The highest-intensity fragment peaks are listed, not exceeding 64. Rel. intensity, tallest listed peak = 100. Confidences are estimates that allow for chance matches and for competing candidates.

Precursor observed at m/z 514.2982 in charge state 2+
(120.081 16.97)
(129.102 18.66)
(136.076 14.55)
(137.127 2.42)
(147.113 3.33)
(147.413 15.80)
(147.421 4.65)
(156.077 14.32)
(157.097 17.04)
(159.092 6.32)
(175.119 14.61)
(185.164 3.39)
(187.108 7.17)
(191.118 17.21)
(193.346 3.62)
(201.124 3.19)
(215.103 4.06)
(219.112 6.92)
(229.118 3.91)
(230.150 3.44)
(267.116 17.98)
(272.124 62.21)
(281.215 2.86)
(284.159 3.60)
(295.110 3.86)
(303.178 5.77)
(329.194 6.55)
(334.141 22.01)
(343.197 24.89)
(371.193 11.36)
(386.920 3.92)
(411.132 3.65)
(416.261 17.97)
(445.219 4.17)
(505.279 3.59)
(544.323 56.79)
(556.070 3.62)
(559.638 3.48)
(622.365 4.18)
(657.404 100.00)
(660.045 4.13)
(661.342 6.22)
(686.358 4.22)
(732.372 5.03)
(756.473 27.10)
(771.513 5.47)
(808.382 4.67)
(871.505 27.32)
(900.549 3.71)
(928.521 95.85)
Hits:
1) VGDVIQLQR - 99%
Modifications: none
Calculated monoisotopic mass: 1026.5822 Da
Error: -0.3 ppm
Matched intensity: 67%
Cleavages seen: 8 of 8
Protein match: Bifunctional glutamate/proline--tRNA ligase (LOC113498448, A0A7E5W0U1)
Position in protein: 667-675
Measured neutral mass: 1026.582 Da
Peak labels: 129.102 is a2; 157.097 is b2; 175.119 is y1; 187.108 is internal DV-28; 215.103 is internal DV; 272.124 is b3; 303.178 is y2; 343.197 is a4; 371.193 is b4; 416.261 is y3; 544.323 is y4; 657.404 is y5; 756.473 is y6; 871.505 is y7; 928.521 is y8

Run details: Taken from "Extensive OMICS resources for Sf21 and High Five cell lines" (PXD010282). The study's record names Spodoptera frugiperda and Trichoplusia ni. The sample: strain: High Five; material: cells; extract: tryptic peptides, high pH reversed-phase prefractionated; method: MaxQuant Andromeda peak list, HCD FTMS. The protease used was trypsin. Fragment peaks have been charge-reduced to 1+ wherever their charge could be determined.